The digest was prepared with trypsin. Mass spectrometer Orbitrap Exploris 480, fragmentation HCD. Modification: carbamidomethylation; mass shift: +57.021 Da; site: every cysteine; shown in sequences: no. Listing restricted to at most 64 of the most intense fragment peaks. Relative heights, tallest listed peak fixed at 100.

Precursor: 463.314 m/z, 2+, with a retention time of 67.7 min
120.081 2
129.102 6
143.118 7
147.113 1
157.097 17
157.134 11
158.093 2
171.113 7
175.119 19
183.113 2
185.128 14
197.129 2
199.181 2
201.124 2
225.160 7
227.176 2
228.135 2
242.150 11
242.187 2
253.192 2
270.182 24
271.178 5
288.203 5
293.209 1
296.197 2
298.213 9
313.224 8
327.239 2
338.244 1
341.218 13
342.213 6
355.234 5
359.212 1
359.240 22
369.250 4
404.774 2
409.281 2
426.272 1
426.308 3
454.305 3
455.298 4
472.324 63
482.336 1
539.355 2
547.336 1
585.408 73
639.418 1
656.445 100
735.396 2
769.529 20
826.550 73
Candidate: VGLAILAIR
Probability correct: 99%
Could also be: none
Elemental formula: C43H80N12O10
Share of listed intensity explained: 94%
Backbone bonds with an ion: 8 of 8
Neutral mass: 924.613 Da
Order not shown by the fragments: none
Assigned peaks:
175.12,y1
288.20,y2
359.24,y3
472.32,y4
585.41,y5
293.21,y5 2+
656.45,y6
769.53,y7
826.55,y8
157.10,b2
270.18,b3
341.22,b4
454.31,b5
158.09,y1-NH3
271.18,y2-NH3
342.21,y3-NH3
455.30,y4-NH3
639.42,y6-NH3
129.10,a2
242.19,a3
313.22,a4
426.31,a5
143.12,GL-CO internal
157.13,LA-CO internal
171.11,GL internal
185.13,LA internal
199.18,IL-CO internal
227.18,IL internal
242.15,GLA internal
298.21,LAI internal
355.23,GLAI internal
369.25,AILA internal